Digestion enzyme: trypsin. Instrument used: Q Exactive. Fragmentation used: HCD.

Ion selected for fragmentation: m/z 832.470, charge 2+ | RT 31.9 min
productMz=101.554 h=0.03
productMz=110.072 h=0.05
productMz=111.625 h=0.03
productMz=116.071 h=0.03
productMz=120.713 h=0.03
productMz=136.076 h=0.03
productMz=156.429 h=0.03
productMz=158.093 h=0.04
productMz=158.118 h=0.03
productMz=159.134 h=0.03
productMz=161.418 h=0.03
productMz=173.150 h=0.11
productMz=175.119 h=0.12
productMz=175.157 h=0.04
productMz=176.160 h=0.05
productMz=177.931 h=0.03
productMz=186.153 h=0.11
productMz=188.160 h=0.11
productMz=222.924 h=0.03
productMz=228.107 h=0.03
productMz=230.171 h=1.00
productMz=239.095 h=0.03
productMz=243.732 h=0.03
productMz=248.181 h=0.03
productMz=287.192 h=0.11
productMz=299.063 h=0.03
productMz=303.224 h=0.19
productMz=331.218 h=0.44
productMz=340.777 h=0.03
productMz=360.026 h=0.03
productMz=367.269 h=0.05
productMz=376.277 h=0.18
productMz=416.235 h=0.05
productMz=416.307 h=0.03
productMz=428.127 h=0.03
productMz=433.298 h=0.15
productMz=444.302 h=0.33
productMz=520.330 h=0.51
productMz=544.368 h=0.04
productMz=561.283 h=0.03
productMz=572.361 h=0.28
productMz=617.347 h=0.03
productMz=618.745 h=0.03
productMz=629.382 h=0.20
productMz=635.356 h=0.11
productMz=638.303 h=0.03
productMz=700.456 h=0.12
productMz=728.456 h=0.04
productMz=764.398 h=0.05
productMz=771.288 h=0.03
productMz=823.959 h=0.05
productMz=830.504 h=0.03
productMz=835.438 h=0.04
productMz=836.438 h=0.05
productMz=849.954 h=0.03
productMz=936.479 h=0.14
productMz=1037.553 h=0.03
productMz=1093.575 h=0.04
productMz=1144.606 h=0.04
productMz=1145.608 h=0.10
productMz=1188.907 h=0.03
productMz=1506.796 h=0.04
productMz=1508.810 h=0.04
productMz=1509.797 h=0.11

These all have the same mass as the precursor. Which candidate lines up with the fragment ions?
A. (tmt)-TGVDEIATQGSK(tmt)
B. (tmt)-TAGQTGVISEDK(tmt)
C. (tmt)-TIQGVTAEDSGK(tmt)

Answer: C ((tmt)-TIQGVTAEDSGK(tmt)). Ion types: b and y; matched: 4 for A, 2 for B and 13 for C.

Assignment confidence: high, 99%
Assignments:
cleaved tag: 230.171
a_1: 303.224
b_1: 331.218
y_1: 376.277
a_2: 416.307
y_2: 433.298
b_2: 444.302
y_3: 520.330
a_3: 544.368
b_3: 572.361
y_4-H2O: 617.347
b_4: 629.382
y_4: 635.356
a_5: 700.456
b_5: 728.456
y_5: 764.398
precursor-NH3(2+): 823.959
y_6: 835.438
y_7: 936.479
b_9: 1144.606